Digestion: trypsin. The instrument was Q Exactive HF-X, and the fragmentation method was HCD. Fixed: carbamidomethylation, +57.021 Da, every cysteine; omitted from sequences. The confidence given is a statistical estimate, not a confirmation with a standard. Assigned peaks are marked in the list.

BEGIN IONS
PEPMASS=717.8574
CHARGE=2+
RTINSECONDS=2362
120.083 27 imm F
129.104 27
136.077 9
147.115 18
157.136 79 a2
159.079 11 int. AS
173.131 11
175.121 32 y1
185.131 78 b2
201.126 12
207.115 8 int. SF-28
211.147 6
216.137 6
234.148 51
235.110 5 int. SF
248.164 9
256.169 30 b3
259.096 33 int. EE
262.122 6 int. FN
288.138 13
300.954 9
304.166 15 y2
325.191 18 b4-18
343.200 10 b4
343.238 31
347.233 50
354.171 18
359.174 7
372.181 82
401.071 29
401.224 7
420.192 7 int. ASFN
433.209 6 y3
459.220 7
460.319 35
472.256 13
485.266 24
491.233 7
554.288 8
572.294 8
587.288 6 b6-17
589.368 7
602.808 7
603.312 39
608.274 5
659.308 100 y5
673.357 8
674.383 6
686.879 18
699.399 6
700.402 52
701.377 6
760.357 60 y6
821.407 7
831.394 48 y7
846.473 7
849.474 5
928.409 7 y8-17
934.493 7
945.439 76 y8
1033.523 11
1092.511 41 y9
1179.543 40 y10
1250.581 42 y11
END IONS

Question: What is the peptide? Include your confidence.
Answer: AIASFNATPEEER, secure, 99%